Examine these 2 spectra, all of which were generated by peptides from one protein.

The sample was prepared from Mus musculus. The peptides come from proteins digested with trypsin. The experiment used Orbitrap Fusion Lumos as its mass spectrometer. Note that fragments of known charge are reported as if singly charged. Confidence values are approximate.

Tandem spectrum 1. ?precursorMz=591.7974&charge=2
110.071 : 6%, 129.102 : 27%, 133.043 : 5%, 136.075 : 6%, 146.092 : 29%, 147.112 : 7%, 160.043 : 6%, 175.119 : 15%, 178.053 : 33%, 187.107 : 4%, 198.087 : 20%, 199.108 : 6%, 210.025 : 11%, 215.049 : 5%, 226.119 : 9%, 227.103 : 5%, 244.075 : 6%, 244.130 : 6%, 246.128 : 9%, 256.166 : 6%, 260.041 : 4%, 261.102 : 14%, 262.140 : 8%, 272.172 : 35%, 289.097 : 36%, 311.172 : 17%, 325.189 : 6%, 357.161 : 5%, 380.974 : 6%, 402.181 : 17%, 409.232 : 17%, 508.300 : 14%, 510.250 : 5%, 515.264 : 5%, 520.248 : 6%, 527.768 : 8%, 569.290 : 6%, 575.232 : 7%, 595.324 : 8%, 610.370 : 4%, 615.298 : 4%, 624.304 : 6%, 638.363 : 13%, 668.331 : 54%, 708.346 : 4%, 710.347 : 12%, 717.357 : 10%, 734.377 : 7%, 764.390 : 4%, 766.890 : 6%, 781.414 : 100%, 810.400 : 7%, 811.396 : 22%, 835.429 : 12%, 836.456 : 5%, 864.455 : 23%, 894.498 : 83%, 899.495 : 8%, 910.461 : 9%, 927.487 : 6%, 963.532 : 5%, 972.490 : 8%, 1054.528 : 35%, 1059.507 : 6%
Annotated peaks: y1 +R at 175.119, y2 +P at 272.172, y3 +H at 409.232, y4 +V at 508.300, y5 +C[Carbamidomethyl] at 668.331, y6 +L at 781.414, y7 +I at 894.498, y8 +C[Carbamidomethyl] at 1054.528, y8^2 at 527.768, b2 +[Carbamidomethyl]-AC[Carbamidomethyl] at 289.097, b3 +I at 402.181, b4 +L at 515.264, y6-NH3 at 764.390, a2 at 261.102, int(LC[Carbamidomethyl]VH) at 510.250, imm H at 110.071, imm C(cam) at 133.043
Likeliest peptide: [Carbamidomethyl]-AC[Carbamidomethyl]ILC[Carbamidomethyl]VHPR
Estimated probability: 0.90

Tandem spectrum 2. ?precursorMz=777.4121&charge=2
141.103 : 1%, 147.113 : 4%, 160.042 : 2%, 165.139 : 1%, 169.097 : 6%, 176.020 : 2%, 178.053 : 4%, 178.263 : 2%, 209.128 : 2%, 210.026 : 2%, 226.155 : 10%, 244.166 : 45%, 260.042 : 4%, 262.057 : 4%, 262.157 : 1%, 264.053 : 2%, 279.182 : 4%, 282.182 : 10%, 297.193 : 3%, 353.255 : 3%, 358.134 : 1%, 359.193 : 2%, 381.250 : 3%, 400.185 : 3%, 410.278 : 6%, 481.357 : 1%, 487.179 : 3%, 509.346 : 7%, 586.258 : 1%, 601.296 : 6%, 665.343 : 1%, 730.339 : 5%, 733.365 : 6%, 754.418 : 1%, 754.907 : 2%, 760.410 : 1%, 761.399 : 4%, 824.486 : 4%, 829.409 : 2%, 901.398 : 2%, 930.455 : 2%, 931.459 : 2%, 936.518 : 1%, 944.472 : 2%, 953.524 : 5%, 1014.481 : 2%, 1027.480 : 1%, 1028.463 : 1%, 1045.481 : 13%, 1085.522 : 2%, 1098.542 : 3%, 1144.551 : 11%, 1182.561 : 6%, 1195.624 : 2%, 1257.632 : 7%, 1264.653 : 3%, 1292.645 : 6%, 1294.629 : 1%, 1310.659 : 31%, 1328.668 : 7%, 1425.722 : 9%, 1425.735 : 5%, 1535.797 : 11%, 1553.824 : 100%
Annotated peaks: y1 +K at 147.113, y2 +P at 244.166, y3 +D at 359.193, y6 +GGQ at 601.296, y7 +E at 730.339, y8 +V at 829.409, y9 +T at 930.455, y10 +S[Formyl] at 1045.481, y11 +V at 1144.551, y12 +L at 1257.632, y13 +A at 1328.668, y14 +P at 1425.722, b2 +KP at 226.155, b3 +A at 297.193, b4 +L at 410.278, b5 +V at 509.346, b8 +S[Formyl]TV at 824.486, b9 +E at 953.524, b12 +GGQ at 1195.624, b13 +D at 1310.659, y10-H2O at 1027.480, y10-NH3 at 1028.463, b2-NH3 at 209.128, b3-H2O at 279.182, b13-H2O at 1292.645, precursor at 1553.824, int(PA-CO) at 141.103, int(PA) at 169.097, int(PAL) at 282.182, int(GGQD) at 358.134, int(PALV) at 381.250, y9 iso1 at 931.459
Likeliest peptide: KPALVS[Formyl]TVEGGQDPK
Estimated probability: 0.85

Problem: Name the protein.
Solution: Protein RRP5 homolog (Pdcd11, Q6NS46).